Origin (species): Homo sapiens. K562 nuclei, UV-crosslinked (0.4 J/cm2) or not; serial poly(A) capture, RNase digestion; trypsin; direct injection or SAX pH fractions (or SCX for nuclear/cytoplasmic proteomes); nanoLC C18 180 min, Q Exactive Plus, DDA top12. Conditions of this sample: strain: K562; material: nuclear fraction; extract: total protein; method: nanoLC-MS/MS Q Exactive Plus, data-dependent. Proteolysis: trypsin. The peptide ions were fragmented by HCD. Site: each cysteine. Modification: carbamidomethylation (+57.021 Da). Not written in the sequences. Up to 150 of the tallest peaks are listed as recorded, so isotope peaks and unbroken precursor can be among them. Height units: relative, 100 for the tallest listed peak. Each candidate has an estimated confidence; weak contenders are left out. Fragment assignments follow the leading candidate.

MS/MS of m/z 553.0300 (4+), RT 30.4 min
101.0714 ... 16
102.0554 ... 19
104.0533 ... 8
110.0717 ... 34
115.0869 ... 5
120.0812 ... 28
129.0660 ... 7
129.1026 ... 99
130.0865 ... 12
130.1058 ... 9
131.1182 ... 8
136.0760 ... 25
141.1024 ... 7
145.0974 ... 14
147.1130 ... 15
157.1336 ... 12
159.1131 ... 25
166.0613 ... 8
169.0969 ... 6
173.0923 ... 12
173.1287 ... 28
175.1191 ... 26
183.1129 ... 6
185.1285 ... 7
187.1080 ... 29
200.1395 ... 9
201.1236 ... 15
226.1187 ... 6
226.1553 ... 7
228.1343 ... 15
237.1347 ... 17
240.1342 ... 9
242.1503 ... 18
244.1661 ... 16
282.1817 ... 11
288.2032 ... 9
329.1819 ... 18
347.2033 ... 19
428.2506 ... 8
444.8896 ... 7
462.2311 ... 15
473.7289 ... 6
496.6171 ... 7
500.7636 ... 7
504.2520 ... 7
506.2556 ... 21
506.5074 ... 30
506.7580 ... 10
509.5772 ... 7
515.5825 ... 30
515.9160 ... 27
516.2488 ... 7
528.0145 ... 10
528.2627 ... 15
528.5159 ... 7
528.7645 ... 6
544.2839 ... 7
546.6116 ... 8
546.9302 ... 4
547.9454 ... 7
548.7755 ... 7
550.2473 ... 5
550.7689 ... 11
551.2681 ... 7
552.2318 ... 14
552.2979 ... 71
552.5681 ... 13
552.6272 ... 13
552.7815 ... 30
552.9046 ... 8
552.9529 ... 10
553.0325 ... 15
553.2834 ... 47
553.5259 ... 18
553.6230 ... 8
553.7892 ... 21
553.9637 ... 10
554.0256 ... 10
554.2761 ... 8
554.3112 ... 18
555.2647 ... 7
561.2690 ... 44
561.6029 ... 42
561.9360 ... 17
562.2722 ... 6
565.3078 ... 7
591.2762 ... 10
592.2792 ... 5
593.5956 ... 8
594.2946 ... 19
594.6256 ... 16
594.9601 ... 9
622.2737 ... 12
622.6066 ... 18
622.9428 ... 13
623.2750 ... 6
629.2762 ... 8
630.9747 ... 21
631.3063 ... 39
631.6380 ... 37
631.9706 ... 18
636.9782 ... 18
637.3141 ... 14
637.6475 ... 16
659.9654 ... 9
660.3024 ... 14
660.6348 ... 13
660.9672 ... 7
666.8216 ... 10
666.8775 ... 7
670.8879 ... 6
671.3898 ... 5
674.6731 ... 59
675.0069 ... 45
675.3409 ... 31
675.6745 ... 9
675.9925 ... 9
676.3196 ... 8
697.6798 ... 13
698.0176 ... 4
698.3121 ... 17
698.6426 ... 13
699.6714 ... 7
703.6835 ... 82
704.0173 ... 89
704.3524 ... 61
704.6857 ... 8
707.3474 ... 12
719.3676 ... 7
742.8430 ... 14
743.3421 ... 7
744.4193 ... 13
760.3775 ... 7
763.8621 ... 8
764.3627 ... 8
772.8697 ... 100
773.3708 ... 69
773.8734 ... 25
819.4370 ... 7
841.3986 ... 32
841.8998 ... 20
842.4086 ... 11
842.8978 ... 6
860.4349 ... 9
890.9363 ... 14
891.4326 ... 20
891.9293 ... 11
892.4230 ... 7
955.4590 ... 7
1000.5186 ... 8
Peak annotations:
175.1191  y(1)
347.2033  y(3)
462.2311  y(4)
591.2762  y(5)
719.3676  y(6)
444.8896  y(12)+++
772.8697  y(14)++
515.5825  y(14)+++
841.3986  y(15)++
561.2690  y(15)+++
890.9363  y(16)++
594.2946  y(16)+++
636.9782  y(17)+++
674.6731  y(18)+++
506.2556  y(18)++++
703.6835  y(19)+++
528.0145  y(19)++++
187.1080  b(2)
428.2506  b(4)
763.8621  y(14)-H2O++
169.0969  b(2)-H2O
282.1817  b(3)-H2O
159.1131  a(2)
552.7815  parent++++
145.0974  internal-AT-CO
173.0923  internal-AT
173.1287  internal-SL-CO
183.1129  internal-SL-H2O
200.1395  internal-QV-CO
201.1236  internal-SL
228.1343  internal-QV
237.1347  internal-VH
242.1503  internal-LQ
329.1819  internal-SLQ
101.0714  Q immonium
102.0554  E immonium
110.0717  H immonium
506.5074  y(18)++++ iso1
506.7580  y(18)++++ iso2
515.9160  y(14)+++ iso1
516.2488  y(14)+++ iso2
528.2627  y(19)++++ iso1
528.5159  y(19)++++ iso2
528.7645  y(19)++++ iso3
553.0325  parent++++ iso1
561.6029  y(15)+++ iso1
561.9360  y(15)+++ iso2
562.2722  y(15)+++ iso3
592.2792  y(5) iso1
594.6256  y(16)+++ iso1
594.9601  y(16)+++ iso2
637.3141  y(17)+++ iso1
637.6475  y(17)+++ iso2
675.0069  y(18)+++ iso1
675.3409  y(18)+++ iso2
675.6745  y(18)+++ iso3
704.0173  y(19)+++ iso1
704.3524  y(19)+++ iso2
704.6857  y(19)+++ iso3
764.3627  y(14)-H2O++ iso1
773.3708  y(14)++ iso1
773.8734  y(14)++ iso2
841.8998  y(15)++ iso1
842.4086  y(15)++ iso2
891.4326  y(16)++ iso1
891.9293  y(16)++ iso2
892.4230  y(16)++ iso3
Candidate: VSLQVHPDRVGEGDKEDATR picked at isotope +1 - 90%
Mods: none
Monoisotopic mass: 2207.0931 Da
Explained intensity: 58%
Cleavages seen: 12 of 19
From protein: DnaJ homolog subfamily C member 9 (DNAJC9, Q8WXX5)
Organism: Homo sapiens